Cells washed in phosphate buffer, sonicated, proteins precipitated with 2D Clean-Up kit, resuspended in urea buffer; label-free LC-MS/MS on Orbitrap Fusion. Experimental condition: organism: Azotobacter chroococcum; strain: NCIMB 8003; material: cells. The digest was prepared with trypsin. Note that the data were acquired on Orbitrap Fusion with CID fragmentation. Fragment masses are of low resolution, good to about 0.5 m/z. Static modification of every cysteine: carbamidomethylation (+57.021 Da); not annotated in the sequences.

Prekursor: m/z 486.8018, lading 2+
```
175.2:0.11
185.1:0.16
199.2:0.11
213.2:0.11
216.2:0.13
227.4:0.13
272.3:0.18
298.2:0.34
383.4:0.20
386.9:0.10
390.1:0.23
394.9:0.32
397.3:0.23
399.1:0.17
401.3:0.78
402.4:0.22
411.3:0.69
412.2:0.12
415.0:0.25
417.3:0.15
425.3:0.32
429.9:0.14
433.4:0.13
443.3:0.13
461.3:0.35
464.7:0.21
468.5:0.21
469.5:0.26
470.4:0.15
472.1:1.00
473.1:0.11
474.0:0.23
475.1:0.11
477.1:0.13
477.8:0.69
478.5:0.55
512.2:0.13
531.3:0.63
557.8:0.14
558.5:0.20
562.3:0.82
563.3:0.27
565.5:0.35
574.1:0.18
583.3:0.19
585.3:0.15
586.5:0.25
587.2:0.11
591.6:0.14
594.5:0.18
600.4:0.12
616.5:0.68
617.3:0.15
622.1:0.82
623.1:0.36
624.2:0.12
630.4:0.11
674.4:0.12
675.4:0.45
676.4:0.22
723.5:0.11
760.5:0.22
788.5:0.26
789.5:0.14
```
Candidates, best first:
- LAIITATNR (99%)
Modified residues: none; Molecular formula: C42H77N13O13; Monoisotopic mass: 971.5764 Da; Error: +13.0 ppm; Explained intensity: 31%; Bonds covered: 6 of 8; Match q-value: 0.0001; Precursor neutral mass: 971.589 Da; Stretches of unproven order: L1-A2, T7-N8
What each peak is:
y1 +R 175.2
y3 +TN 390.1
y4 +A 461.3
y5 +T 562.3
y6 +I 675.4
y7 +I 788.5
y7(2+) 394.9
b2 +LA 185.1
b3 +I 298.2
b4 +I 411.3
y4-H2O 443.3
precursor-H2O(2+) 477.8
b4 isotope 412.2
y5 isotope 563.3
y6 isotope 676.4
y7 isotope 789.5